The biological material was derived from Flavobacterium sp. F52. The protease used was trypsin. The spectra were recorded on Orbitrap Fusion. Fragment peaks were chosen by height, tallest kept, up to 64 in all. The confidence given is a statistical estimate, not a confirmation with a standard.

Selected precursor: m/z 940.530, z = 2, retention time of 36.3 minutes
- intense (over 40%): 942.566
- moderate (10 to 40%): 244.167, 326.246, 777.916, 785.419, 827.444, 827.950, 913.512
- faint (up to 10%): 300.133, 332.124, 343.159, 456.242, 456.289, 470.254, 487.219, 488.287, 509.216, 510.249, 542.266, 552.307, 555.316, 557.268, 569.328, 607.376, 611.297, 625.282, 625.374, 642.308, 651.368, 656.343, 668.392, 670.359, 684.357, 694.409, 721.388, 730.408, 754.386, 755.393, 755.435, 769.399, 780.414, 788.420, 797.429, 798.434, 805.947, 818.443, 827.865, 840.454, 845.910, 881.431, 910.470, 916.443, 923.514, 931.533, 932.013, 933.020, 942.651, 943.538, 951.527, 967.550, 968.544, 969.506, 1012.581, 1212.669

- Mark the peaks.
  244.167 = y2, 785.419 = y7, 913.512 = y8, 1012.581 = y9, 1212.669 = y11, 777.916 = y14++, 827.444 = y15++, 326.246 = b3, 569.328 = b5, 668.392 = b6, 797.429 = b7, 967.550 = b9, 670.359 = y6-H2O, 769.399 = y14-NH3++, 818.443 = y15-H2O++, 552.307 = b5-NH3, 651.368 = b6-NH3, 780.414 = b7-NH3, 931.533 = precursor-H2O++, 932.013 = precursor-NH3++, 332.124 = internal MAE, 343.159 = internal VNE, 456.242 = internal IVNE, 542.266 = internal PMAEL, 827.950 = y15++ isotope, 968.544 = b9 isotope

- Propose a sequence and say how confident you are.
  LIVNEVEAVKPMAELPK
Estimated confidence: very strong